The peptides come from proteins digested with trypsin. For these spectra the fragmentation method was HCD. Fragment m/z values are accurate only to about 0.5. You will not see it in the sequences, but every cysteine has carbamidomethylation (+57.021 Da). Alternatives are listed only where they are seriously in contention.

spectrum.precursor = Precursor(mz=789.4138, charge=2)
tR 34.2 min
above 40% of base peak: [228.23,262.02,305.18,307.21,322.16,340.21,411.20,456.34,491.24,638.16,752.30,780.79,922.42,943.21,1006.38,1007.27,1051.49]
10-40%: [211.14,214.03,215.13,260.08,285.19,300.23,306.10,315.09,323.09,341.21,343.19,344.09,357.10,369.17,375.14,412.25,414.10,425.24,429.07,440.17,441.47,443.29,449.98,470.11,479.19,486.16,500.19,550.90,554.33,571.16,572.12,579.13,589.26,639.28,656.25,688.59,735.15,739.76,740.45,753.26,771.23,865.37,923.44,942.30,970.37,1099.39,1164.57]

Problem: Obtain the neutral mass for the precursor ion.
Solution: 1576.813 Da = 2 × (m/z − 1.00728).

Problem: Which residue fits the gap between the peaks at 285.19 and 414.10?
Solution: The residue mass of glutamate (E) is 129.04, which matches the gap of 128.91.

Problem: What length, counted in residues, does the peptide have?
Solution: Its length is 15 residues.

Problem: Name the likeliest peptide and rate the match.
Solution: VKGELEGINFGESAK
Certainty: 99%

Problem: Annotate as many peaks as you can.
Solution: 305.18 (y3); 1051.49 (y10); 922.42 (y9); 491.24 (y5); 752.30 (y7); 228.23 (b2); 638.16 (y6); 211.14 (b2-17); 753.26 (y7+i); 865.37 (y8); 1164.57 (y11); 285.19 (b3); 739.76 (y14(2+)); 923.44 (y9+i); 414.10 (b4); 656.25 (b6)